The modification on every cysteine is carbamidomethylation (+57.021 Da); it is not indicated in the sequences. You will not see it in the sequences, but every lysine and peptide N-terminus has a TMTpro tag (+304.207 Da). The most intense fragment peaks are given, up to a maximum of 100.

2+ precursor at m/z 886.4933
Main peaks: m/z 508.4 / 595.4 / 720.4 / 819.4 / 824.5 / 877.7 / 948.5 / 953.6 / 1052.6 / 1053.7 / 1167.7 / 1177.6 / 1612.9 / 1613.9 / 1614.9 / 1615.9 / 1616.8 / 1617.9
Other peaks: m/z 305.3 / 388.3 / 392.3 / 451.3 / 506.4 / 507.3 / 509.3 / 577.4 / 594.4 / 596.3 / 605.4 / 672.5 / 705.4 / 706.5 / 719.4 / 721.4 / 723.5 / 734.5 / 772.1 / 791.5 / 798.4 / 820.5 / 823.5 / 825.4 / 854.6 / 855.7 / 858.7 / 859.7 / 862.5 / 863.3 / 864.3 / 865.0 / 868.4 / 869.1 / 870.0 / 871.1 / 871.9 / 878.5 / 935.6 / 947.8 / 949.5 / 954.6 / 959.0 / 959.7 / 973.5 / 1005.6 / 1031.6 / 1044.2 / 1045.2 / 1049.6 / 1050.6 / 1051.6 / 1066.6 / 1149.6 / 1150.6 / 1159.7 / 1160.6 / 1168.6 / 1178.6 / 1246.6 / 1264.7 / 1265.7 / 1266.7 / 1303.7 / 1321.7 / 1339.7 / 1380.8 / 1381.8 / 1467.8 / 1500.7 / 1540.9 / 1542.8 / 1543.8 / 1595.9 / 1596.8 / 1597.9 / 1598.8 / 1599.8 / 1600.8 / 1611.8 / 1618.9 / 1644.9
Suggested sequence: SNVDVETQSGK
Posterior probability: 99%
Close rivals: none in contention
Modified residues: only the fixed ones; Molecular formula: C62[13C]14H128N16[15N]4O27; Calculated mass: 1770.9609 Da; Error: +6.3 ppm; Cleavages seen: 10 of 10; Species: Homo sapiens; Measured neutral mass: 1770.972 Da; Cleavage: one end was not made by the enzyme; Residues the ladder does not order: none
Peak annotations: b1 = 392.3; y1 = 451.3; b2 = 506.4; b2 isotope = 507.3; y2 = 508.4; y2 isotope = 509.3; a3 or y3-H2O = 577.4; y3 = 595.4; y3 isotope = 596.3; b3 = 605.4; y4-H2O = 705.4; y4-NH3 = 706.5; b4 = 720.4; b4 isotope = 721.4; y4 = 723.5; b5 = 819.4; b5 isotope = 820.5; y5 = 824.5; y5 isotope = 825.4; parent-H2O++ = 877.7; y6-H2O = 935.6; b6 = 948.5; b6 isotope = 949.5; y6 = 953.6; y6 isotope = 954.6; b7-H2O = 1031.6; b7 = 1049.6; b7 isotope = 1050.6; y7 = 1052.6; y7 isotope = 1053.7; y8-NH3 = 1150.6; b8-H2O = 1159.7; y8 = 1167.7; y8 isotope = 1168.6; b8 = 1177.6; b8 isotope = 1178.6; b9-H2O = 1246.6; b9 = 1264.7; b9 isotope = 1265.7; y9 = 1266.7; b10-H2O = 1303.7; b10 = 1321.7; y10 = 1380.8; y10 isotope = 1381.8

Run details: Species: Homo sapiens. Sample details: strain: HEK293A; material: cells; extract: streptavidin pulldown of biotinylated proteins; multiplexed conditions: Galphaq(Q209L)-TurboID, Galphaq(wild type)-TurboID, TurboID-CaaX control. For digestion, trypsin was used. Instrument used: Orbitrap Fusion. Fragmentation used: CID. Fragment tolerance: 0.5 m/z.